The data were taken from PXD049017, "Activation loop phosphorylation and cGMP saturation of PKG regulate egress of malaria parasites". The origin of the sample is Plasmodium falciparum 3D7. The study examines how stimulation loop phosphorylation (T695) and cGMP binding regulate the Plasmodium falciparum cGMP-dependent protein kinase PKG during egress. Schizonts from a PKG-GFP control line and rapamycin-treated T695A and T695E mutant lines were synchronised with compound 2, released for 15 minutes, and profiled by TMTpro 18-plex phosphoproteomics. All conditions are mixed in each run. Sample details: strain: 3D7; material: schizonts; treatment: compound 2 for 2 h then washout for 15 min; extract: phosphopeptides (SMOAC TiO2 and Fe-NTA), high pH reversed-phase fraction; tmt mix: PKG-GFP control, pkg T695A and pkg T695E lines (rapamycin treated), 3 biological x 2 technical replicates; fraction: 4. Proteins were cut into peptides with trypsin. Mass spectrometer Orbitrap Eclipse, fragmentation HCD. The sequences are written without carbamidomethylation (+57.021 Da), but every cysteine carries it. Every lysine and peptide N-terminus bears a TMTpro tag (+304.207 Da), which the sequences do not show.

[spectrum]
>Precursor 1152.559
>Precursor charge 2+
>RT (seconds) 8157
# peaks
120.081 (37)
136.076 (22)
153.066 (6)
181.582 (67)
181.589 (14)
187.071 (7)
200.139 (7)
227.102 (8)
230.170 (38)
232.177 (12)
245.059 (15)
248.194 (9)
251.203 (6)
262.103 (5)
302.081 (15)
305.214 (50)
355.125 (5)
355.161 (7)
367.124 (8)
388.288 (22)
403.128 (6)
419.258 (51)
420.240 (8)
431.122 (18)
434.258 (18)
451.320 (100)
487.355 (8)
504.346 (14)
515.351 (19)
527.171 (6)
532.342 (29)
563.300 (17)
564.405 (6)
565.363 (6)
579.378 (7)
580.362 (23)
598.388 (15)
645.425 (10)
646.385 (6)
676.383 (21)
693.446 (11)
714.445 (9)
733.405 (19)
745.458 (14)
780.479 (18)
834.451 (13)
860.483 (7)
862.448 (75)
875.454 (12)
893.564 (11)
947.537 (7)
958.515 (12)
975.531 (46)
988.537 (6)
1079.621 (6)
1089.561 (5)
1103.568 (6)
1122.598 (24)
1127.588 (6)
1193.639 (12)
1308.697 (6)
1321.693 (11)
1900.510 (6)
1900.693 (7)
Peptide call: NILS[Phospho]EDMQEDFFK (confidence 99%)
Mods: phosphorylation on S4
Chemical formula: C87[13C]14H157N18[15N]4O34PS
Intensity explained: 33%
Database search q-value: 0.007
Source protein: Uncharacterized protein (PF3D7_1464500, Q8IKJ2)
Residues: 2601-2613
Organism: Plasmodium falciparum
Observed mass: 2303.103 Da
Peak assignments: 120.081 immonium F | 305.214 intact tag | 419.258 b(1)+ | 451.320 y(1)+ | 504.346 a(2)+ | 532.342 b(2)+ | 598.388 y(2)+ | 645.425 b(3)+ | 714.445 b(4)-H3PO4+ | 745.458 y(3)+ | 860.483 y(4)+ | 958.515 b(6)-H3PO4+ | 1089.561 b(7)-H3PO4+ | 1103.568 prec-H3PO4++